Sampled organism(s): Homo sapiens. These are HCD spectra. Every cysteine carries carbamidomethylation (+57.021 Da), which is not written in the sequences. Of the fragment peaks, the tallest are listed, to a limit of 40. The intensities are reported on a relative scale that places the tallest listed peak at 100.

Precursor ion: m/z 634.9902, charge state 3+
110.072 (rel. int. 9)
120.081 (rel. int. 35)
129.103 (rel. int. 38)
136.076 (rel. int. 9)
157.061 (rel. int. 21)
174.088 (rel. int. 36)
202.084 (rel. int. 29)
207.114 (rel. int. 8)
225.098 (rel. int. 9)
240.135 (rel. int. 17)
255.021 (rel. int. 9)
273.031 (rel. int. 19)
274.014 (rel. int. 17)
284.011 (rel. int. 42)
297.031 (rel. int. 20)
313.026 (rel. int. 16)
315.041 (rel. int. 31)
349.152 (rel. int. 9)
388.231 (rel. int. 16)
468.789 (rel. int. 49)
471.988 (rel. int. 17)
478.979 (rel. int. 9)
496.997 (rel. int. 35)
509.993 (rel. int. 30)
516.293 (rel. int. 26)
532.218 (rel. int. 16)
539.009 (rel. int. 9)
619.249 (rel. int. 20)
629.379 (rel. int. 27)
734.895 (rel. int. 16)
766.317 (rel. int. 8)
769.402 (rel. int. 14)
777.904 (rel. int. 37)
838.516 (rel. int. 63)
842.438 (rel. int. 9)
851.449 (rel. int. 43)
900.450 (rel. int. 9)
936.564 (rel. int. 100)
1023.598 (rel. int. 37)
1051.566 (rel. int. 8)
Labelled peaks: 110.072 -> imm(H), 120.081 -> imm(F), 136.076 -> imm(Y), 174.088 -> a2+, 202.084 -> b2+, 225.098 -> int. SH, 349.152 -> b3+, 388.231 -> y3+, 468.789 -> y8++, 516.293 -> y4+, 629.379 -> y5+, 769.402 -> y14-NH3++, 777.904 -> y14++, 842.438 -> y15-H2O++, 851.449 -> y15++, 936.564 -> y8+, 1023.598 -> y9+
Proposed peptide: NSFSGYSHSPPLLQVNR
Chance of being right: 90%
Modified residues: none | Calculated mass: 1901.9384 Da | Precursor error: +5.4 ppm | From protein: Nuclear factor interleukin-3-regulated protein (NFIL3, Q16649) | Position in protein: 250-266 | Taxon: Homo sapiens | Measured neutral mass: 1901.949 Da | Order taken from the database: N1-S2, S4-H8, P10-L12, V15-R17